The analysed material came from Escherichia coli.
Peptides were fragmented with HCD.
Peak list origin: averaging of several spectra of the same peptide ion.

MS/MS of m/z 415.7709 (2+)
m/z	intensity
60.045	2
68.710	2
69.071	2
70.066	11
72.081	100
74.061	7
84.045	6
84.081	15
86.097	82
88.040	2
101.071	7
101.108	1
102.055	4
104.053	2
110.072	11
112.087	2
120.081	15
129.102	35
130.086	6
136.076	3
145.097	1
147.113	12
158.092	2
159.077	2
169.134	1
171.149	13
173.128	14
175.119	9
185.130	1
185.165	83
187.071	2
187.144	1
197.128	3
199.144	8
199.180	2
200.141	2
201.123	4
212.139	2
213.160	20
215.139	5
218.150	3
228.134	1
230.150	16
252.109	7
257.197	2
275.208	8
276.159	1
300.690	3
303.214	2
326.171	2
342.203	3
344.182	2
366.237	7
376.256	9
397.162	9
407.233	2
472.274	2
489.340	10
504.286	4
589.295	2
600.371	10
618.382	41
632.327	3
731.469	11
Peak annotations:
147.113  y1 +K
275.208  y2 +K
376.256  y3 +T
489.340  y4 +L
618.382  y5 +E
731.469  y6 +I
366.237  y6²⁺
213.160  b2 +VI
342.203  b3 +E
129.102  y1-H2O
130.086  y1-NH3
257.197  y2-H2O
600.371  y5-H2O
300.690  y5-H2O²⁺
185.165  a2
187.144  internal-LT-CO
197.128  internal-LT-H2O
212.139  internal-TK-H2O
215.139  internal-LT
230.150  internal-TK
326.171  internal-ELT-H2O
344.182  internal-ELT
472.274  internal-ELTK
72.081  imm. V
74.061  imm. T
84.045  imm. E-H2O
84.081  imm. K-NH3
86.097  imm. L/I
101.108  imm. K
102.055  imm. E
Assignment: VIELTKK 99%
Modifications: none
Elemental formula: C38H71N9O11
Calculated monoisotopic mass: 829.5273 Da
Matched intensity: 77%
Taxon: Escherichia coli
Residues the ladder does not order: none